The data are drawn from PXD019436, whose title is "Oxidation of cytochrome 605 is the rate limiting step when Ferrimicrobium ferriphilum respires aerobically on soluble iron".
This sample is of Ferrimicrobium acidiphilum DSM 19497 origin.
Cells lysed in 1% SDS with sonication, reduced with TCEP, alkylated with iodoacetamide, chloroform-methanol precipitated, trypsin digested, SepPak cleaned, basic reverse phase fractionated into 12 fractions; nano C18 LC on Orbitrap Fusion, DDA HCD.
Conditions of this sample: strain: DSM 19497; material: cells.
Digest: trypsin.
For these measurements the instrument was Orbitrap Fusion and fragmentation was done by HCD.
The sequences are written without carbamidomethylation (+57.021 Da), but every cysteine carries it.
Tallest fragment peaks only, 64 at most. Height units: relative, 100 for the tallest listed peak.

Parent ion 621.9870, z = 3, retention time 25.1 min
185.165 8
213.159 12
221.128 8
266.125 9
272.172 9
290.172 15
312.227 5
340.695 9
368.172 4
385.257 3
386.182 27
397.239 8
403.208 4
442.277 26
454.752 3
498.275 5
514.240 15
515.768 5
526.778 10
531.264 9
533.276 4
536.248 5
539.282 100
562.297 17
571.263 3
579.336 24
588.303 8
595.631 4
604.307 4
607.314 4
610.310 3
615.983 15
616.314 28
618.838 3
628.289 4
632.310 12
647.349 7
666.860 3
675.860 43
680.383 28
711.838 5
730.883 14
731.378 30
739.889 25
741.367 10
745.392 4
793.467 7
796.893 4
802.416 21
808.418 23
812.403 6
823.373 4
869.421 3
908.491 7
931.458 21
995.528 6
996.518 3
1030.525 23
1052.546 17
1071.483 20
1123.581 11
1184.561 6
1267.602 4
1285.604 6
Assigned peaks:
221.13 → a2
266.13 → int(HQ)
272.17 → y2
290.17 → y5++
340.70 → y6++
368.17 → b3-H2O
385.26 → y3
386.18 → b3
397.24 → y7++
442.28 → y4
454.75 → y8++
514.24 → b4
526.78 → y10++
536.25 → b11++
539.28 → y16+++
562.30 → y11++
571.26 → b5
579.34 → y5
588.30 → y17+++
615.98 → precursor-H2O+++
616.31 → precursor-NH3+++
618.84 → y12++
628.29 → b6
647.35 → y13++
666.86 → y14-H2O++
675.86 → y14++
680.38 → y6
711.84 → b14++
730.88 → y15-H2O++
731.38 → y15-NH3++
739.89 → y15++
741.37 → b7
793.47 → y7
796.89 → b16++
808.42 → y16++
812.40 → b8
869.42 → b9
908.49 → y8
995.53 → y9
1052.55 → y10
1071.48 → b11
1123.58 → y11
1184.56 → b12
1267.60 → b13-H2O
Peptide matches: {"TFHQGGIAGSDITHGLPR": "very strong, 99%"}
Chemical formula: C81H126N26O25; Precursor error: +0.2 ppm; Intensity explained: 80%; Cleavages seen: 16 of 17; Protein: DNA-directed RNA polymerase subunit beta' (rpoC, A0A0D8FX28); Location: 1007-1024